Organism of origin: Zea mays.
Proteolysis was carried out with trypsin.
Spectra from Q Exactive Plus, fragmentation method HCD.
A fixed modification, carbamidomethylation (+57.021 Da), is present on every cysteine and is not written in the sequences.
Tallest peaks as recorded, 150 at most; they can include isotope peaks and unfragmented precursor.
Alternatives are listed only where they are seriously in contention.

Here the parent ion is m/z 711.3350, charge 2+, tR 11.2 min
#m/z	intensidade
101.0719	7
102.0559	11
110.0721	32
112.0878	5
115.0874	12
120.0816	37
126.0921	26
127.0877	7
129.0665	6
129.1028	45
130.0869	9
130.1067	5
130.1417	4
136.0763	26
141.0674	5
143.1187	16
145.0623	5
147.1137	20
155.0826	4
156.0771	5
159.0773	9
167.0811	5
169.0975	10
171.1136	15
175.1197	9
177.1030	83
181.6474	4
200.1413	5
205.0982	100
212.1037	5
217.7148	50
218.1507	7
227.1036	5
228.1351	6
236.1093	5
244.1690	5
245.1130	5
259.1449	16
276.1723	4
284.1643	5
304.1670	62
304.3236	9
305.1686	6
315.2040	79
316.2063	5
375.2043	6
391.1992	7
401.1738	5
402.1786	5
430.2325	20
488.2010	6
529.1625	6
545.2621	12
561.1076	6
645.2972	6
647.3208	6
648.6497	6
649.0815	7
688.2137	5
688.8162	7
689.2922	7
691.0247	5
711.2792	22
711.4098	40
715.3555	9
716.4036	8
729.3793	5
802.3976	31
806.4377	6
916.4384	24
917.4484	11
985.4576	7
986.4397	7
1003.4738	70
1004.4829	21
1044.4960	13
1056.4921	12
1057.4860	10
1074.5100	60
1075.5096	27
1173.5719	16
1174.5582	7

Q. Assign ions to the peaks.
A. b2 = 205.0982; a2 = 177.1030; y3 = 315.2040; b3 = 304.1670; y1-H2O = 129.1028; imm. F = 120.0816; y1 = 147.1137; y4 = 430.2325; y5 = 545.2621; y1-NH3 = 130.0869; y2 = 218.1507; b7-H2O = 645.2972; b3 isotope = 305.1686; b4 = 375.2043; y3 isotope = 316.2063; y2-H2O = 200.1413; y1-H2O isotope = 130.1067; a3 = 276.1723

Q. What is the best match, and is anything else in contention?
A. GFVASNSK[Malonyl]DDPAK (0.99)

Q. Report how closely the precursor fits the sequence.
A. The mass error is +5.9 ppm, as the calculated m/z is 711.3308.

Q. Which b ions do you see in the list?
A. b2, b3 and b4.

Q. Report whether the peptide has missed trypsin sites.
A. Zero.

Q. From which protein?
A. Elongation factor 1-alpha (ZEAMMB73_Zm00001d037875, A0A1D6M1I0), residues 315 to 327; it is shared, with other genes numbering 13.